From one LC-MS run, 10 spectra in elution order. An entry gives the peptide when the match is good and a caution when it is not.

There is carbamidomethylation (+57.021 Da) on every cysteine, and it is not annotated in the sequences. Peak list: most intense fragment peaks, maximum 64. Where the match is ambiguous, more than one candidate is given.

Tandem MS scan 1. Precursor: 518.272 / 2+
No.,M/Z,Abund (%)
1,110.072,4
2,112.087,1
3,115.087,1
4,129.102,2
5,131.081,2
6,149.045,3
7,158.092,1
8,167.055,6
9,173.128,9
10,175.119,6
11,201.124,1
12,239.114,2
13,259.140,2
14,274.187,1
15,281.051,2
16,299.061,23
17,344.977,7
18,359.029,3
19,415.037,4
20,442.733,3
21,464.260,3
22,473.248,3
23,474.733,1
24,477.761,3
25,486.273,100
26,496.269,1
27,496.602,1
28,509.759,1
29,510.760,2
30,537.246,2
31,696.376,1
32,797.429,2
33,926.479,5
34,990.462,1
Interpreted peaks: 175.119 y1 | 486.273 b4 | 158.092 y1-NH3 | 509.759 parent-NH3^2+ | 112.087 Imm-R-NH3
Call: TIRDCKSR (prob. 45%)

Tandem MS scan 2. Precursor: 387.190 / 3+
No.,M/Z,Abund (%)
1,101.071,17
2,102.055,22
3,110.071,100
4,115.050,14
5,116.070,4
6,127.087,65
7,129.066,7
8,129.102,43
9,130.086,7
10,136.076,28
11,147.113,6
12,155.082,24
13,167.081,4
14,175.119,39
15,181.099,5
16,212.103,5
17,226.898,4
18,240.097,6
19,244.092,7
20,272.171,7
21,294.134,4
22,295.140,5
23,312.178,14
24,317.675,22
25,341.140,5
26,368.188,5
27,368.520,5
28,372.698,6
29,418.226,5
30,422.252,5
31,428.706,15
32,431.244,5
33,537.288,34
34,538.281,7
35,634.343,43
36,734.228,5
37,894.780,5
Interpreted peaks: 175.119 y1 | 537.288 y4 | 634.343 y5 | 317.675 y5^2+ | 110.071 Imm-H
Call: TDAHTPSKM[+15.9949]R (prob. 90%)

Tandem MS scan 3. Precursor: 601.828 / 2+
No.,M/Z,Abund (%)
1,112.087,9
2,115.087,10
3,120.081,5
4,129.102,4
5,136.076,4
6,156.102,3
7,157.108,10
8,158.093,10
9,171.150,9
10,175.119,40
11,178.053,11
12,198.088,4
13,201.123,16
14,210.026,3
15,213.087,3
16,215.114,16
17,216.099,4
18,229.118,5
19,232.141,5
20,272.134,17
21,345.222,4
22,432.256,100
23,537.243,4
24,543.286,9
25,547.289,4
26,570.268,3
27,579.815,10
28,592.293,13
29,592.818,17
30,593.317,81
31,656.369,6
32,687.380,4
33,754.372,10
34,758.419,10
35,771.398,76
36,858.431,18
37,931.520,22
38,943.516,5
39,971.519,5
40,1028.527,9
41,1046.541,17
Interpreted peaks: 175.119 y1 | 232.141 y2 | 345.222 y3 | 432.256 y4 | 771.398 b7 | 858.431 b8 | 971.519 b9 | 1028.527 b10 | 157.108 y1-H2O | 158.093 y1-NH3 | 215.114 y2-NH3 | 754.372 b7-NH3 | 943.516 a9 | 592.818 parent-H2O^2+ | 593.317 parent-NH3^2+ | 201.123 int. TV | 229.118 int. LD | 112.087 Imm-R-NH3
Call: ELDTVRGSLGR (prob. 90%)

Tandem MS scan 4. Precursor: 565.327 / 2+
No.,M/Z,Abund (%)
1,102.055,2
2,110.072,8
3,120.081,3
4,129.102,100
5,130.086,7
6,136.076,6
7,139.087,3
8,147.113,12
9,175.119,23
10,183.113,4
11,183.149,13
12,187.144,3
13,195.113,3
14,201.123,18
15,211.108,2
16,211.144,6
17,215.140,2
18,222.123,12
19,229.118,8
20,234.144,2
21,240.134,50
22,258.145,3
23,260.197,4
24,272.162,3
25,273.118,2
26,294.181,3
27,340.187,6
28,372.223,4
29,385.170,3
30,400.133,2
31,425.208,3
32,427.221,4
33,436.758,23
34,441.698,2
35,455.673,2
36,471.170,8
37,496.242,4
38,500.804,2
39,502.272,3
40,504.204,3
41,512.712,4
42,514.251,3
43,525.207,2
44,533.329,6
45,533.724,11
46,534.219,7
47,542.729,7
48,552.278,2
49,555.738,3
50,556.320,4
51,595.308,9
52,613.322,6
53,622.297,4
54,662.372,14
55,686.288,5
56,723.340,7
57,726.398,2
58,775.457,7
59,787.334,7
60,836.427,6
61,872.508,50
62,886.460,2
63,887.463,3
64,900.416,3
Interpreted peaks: 147.113 y1 | 260.197 y2 | 533.329 y5 | 662.372 y6 | 775.457 y7 | 872.508 y8 | 436.758 y8^2+ | 500.804 y9^2+ | 258.145 b2 | 129.102 y1-H2O | 130.086 y1-NH3 | 240.134 b2-H2O | 427.221 b8-NH3^2+ | 102.055 a1 | 556.320 parent-H2O^2+ | 340.187 int. PIE | 514.251 int. PIESS | 613.322 int. PIESSV
Call: EKPIESSVIK (prob. 99%)

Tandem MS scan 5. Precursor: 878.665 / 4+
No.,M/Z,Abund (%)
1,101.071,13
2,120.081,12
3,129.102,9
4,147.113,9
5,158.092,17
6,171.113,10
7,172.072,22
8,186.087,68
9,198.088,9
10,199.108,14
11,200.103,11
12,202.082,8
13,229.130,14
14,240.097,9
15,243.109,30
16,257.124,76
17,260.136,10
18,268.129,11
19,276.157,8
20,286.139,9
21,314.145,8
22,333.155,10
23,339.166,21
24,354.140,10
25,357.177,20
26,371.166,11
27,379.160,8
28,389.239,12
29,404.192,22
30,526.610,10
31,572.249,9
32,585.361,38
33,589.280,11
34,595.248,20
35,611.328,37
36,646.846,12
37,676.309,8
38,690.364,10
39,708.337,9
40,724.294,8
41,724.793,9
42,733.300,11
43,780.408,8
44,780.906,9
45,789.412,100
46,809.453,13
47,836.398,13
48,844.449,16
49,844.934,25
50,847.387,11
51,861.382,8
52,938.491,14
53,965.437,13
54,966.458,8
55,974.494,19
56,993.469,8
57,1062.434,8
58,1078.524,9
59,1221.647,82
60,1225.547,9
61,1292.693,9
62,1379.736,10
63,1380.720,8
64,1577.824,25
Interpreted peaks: 147.113 y1 | 276.157 y2 | 389.239 y3 | 585.361 y5 | 809.453 y7 | 938.491 y8 | 1221.647 y11 | 611.328 y11^2+ | 1292.693 y12 | 646.846 y12^2+ | 690.364 y13^2+ | 1577.824 y15 | 789.412 y15^2+ | 526.610 y15^3+ | 974.494 y19^2+ | 186.087 b2 | 257.124 b3 | 404.192 b4 | 589.280 b6 | 676.309 b7 | 861.382 b10 | 129.102 y1-H2O | 780.408 y15-H2O^2+ | 780.906 y15-NH3^2+ | 844.934 y16-NH3^2+ | 240.097 b3-NH3 | 572.249 b6-NH3 | 158.092 a2 | 229.130 a3 | 171.113 int. PT-CO | 172.072 int. GN | 199.108 int. PT | 200.103 int. AQ | 202.082 int. NS | 243.109 int. GAN | 268.129 int. PTS-H2O | 286.139 int. PTS | 314.145 int. NAQ | 333.155 int. FGQ | 354.140 int. ESH | 357.177 int. PTSA | 371.166 int. GNAQ | 101.071 Imm-Q | 120.081 Imm-F
Call: NAAFGQSGGANSDSNSVGNAQPTSAPSVESHPVLEK (prob. 90%)

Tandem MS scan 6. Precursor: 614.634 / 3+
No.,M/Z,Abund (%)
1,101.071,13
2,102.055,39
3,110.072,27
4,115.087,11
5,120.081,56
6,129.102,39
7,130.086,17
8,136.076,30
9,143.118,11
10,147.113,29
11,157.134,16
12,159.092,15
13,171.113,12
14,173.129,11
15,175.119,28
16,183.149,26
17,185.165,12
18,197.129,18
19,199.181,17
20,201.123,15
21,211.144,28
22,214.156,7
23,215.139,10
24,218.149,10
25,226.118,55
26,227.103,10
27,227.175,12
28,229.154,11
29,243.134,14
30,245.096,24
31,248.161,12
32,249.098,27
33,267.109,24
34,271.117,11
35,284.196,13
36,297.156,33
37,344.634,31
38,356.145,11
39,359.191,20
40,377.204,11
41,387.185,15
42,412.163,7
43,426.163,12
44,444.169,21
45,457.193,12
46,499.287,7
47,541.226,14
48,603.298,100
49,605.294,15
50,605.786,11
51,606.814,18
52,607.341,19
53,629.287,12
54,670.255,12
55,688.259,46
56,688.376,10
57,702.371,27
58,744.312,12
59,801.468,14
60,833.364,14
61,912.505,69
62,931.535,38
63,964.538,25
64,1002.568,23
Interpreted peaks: 147.113 y1 | 248.161 y2 | 377.204 y3 | 603.298 y5 | 702.371 y6 | 912.505 y8 | 444.169 b4 | 541.226 b5 | 688.259 b6 | 129.102 y1-H2O | 130.086 y1-NH3 | 359.191 y3-H2O | 426.163 b4-H2O | 670.255 b6-H2O | 101.071 a1 | 356.145 int. PEE | 457.193 int. PEET | 102.055 Imm-E
Call: QEDAPM[+15.9949]IEPLVPEETK (prob. 99%)

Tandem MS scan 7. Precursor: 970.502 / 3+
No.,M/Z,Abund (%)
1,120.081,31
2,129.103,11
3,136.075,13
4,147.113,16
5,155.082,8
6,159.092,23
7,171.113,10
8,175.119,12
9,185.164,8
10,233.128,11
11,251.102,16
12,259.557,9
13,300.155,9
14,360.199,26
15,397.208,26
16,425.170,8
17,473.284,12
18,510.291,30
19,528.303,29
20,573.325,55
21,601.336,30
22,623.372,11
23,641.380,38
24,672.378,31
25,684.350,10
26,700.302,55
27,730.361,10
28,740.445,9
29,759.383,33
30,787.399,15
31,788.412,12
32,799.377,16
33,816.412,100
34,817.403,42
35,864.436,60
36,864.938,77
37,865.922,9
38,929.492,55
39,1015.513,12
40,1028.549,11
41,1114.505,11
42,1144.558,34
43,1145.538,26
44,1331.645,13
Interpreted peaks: 147.113 y1 | 573.325 y5 | 759.383 y7 | 816.412 y8 | 929.492 y9 | 1028.549 y10 | 864.436 y16^2+ | 528.303 b5 | 641.380 b6 | 740.445 b7 | 129.103 y1-H2O | 684.350 y6-H2O | 799.377 y8-NH3 | 730.361 y13-NH3^2+ | 397.208 b4-H2O | 510.291 b5-H2O | 623.372 b6-H2O | 155.082 int. PG | 171.113 int. LG | 120.081 Imm-F | 159.092 Imm-W | 864.938 y16^2+ iso1
Call: AEITLLVQGQEPPGFWDVLGGEPSEIK (prob. 90%)

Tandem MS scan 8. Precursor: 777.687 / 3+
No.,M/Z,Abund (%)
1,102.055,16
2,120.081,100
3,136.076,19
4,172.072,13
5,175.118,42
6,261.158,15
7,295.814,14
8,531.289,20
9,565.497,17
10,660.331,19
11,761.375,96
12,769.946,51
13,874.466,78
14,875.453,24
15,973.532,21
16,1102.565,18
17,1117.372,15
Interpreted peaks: 175.118 y1 | 531.289 y4 | 660.331 y5 | 761.375 y6 | 874.466 y7 | 973.532 y8 | 1102.565 y9 | 172.072 b2 | 261.158 int. FL | 102.055 Imm-E | 120.081 Imm-F | 136.076 Imm-Y
Call: NGDENYM[+15.9949]EFLEVLTEQLDR (prob. 90%)

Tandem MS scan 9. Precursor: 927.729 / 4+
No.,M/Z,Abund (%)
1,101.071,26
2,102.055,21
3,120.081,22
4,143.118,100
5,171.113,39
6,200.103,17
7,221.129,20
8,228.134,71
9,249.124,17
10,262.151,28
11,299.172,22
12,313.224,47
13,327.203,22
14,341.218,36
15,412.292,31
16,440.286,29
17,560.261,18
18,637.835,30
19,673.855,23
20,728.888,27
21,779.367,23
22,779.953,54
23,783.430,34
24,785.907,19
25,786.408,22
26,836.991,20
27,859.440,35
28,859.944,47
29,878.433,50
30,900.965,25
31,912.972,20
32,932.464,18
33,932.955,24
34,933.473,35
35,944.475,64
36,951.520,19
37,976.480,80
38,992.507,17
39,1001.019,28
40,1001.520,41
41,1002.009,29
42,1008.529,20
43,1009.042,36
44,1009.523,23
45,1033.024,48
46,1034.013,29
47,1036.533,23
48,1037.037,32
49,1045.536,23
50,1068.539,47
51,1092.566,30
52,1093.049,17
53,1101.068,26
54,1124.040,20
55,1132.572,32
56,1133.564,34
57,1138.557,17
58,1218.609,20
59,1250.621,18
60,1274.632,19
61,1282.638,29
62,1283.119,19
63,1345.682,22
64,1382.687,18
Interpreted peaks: 783.430 y6 | 1045.536 y8 | 728.888 y12^2+ | 785.907 y13^2+ | 859.440 y14^2+ | 932.955 y15^2+ | 976.480 y16^2+ | 1033.024 y17^2+ | 1068.539 y18^2+ | 1132.572 y19^2+ | 171.113 b2 | 228.134 b3 | 341.218 b4 | 440.286 b5 | 1345.682 b13 | 900.965 y15-CH4SO^2+ | 944.475 y16-CH4SO^2+ | 1001.019 y17-CH4SO^2+ | 1036.533 y18-CH4SO^2+ | 1124.040 y19-NH3^2+ | 143.118 a2 | 313.224 a4 | 412.292 a5 | 299.172 int. AVQ | 101.071 Imm-Q | 102.055 Imm-E | 120.081 Imm-F | 786.408 y13^2+ iso1 | 859.944 y14^2+ iso1 | 1001.520 y17-CH4SO^2+ iso1 | 1037.037 y18-CH4SO^2+ iso1
Call: GIGIVTFEQSIEAVQAISM[+15.9949]FNGQLLFDRPM[+15.9949]HVK (prob. 90%)

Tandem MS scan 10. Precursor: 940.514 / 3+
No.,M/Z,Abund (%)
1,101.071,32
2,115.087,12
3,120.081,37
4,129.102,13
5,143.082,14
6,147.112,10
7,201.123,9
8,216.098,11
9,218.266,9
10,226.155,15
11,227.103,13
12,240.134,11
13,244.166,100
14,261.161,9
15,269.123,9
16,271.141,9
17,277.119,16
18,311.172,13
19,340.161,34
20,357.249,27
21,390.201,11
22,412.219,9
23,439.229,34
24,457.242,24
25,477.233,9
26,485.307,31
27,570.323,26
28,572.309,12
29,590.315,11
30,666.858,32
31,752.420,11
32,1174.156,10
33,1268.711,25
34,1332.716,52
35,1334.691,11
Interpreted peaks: 147.112 y1 | 244.166 y2 | 357.249 y3 | 485.307 y5 | 1332.716 y12 | 666.858 y12^2+ | 143.082 b2 | 271.141 b3 | 457.242 b5 | 570.323 b6 | 129.102 y1-H2O | 226.155 y2-H2O | 340.161 b4-H2O | 439.229 b5-H2O | 115.087 a2 | 201.123 int. IS | 216.098 int. QS | 227.103 int. PE | 261.161 int. LF | 277.119 int. FE | 390.201 int. LFE | 477.233 int. SLFE | 101.071 Imm-Q | 120.081 Imm-F
Call: AAQSVLISLFELNTPEFTM[+15.9949]LLGALPK (prob. 90%)

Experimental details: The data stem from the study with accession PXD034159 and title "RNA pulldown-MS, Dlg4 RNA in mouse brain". Species: Mus musculus. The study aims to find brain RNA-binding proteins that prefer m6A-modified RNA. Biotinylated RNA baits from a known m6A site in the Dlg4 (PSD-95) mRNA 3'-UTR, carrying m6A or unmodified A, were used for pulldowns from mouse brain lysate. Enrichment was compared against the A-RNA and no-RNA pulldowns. Sample conditions: material: brain lysate; extract: RNA pulldown eluate (biotin elution). The proteins underwent trypsin digestion. Acquisition was done on Q Exactive HF.